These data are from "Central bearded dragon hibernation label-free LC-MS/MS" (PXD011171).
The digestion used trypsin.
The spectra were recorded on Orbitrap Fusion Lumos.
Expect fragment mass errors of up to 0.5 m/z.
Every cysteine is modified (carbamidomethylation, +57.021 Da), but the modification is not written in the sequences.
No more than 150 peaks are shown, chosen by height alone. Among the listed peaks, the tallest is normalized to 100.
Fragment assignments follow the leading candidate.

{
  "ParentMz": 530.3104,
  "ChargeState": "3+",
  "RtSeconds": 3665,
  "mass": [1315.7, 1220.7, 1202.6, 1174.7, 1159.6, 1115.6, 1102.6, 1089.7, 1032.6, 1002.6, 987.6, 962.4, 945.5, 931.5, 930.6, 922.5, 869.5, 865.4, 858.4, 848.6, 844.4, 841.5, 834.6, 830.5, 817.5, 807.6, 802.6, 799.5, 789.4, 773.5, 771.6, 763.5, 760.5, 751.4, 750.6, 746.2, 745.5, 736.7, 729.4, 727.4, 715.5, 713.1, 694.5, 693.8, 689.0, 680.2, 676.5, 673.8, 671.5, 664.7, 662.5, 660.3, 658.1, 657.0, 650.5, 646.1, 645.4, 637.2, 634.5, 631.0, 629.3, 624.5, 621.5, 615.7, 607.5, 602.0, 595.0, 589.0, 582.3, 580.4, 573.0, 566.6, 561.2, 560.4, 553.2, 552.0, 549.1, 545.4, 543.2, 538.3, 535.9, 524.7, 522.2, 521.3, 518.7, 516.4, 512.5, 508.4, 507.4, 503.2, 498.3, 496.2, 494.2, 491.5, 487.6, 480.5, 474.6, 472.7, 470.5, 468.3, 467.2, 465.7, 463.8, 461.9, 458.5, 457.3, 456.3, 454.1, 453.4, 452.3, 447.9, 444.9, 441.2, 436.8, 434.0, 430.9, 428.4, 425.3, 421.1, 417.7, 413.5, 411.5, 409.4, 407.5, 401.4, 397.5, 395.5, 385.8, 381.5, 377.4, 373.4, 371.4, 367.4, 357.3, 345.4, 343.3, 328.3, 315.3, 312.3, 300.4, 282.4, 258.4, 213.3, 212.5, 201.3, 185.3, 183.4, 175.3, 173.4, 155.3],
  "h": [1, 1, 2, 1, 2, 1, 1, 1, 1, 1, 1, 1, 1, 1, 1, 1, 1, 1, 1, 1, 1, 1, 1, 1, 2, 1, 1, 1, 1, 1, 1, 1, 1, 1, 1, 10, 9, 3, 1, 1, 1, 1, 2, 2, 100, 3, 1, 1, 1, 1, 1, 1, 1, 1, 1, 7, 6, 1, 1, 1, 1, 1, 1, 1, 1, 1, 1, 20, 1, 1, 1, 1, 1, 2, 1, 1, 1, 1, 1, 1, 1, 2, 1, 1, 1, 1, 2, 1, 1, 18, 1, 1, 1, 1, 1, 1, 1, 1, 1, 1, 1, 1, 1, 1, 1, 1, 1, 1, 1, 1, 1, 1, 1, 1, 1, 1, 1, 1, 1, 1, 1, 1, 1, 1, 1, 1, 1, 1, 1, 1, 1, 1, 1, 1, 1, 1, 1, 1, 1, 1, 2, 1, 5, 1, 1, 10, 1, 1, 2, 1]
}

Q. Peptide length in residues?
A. Residue count: 15.

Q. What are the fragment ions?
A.
173.4  y3++
185.3  a2
213.3  b2
503.2  y9++
589.0  y11++
645.4  y12++
680.2  y13-H2O++
689.0  y13++
736.7  y14-H2O++
745.5  y14++ or y6-H2O

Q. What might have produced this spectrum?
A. VLSIGDGIARVYGLR 0.99

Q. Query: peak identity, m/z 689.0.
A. m/z 689.0 is due to y13++, that is, the last 13 residues (SIGDGIARVYGLR), charge 2+.